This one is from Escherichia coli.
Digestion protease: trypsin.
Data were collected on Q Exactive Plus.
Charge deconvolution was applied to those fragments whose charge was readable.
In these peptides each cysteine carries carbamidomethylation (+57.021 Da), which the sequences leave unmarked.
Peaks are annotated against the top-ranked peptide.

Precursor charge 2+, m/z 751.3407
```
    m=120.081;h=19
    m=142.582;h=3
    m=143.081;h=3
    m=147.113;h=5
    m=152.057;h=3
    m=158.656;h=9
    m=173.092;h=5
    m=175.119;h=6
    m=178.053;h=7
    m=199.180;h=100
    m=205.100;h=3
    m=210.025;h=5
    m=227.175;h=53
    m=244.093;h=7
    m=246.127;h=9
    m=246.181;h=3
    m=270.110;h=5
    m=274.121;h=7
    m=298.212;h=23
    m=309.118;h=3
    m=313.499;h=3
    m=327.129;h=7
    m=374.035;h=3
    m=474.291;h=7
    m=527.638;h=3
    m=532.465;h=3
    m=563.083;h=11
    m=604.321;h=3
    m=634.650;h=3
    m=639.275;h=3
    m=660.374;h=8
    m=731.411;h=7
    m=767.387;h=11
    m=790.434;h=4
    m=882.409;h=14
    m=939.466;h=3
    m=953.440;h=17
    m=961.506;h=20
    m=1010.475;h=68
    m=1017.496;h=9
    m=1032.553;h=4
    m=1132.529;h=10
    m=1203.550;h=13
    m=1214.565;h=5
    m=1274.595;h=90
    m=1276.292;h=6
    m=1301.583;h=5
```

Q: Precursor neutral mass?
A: The neutral mass is 1500.667 Da, from (m/z − 1.00728) × 2.

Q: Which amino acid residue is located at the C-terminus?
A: Residue: arginine (R).

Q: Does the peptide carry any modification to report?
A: None to report.

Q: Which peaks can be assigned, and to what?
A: 120.08 (Imm-F) | 173.09 (a2) | 175.12 (y1) | 244.09 (int GAD) | 270.11 (b3-H2O) | 327.13 (b4-H2O) | 604.32 (y5) | 767.39 (y6) | 882.41 (y7) | 953.44 (y8) | 1010.48 (y9) | 1214.57 (y11) | 1301.58 (y12)

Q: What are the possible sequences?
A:
1. EASGFGADYNAMIR	near certain

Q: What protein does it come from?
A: Alanine--tRNA ligase (alaS, Q8X3W8), residues 438 to 451.

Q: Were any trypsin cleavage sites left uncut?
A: No site was missed.

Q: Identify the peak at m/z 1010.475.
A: Peak at m/z 1010.475, assigned y9: the last 9 residues (GADYNAMIR), charge 1+.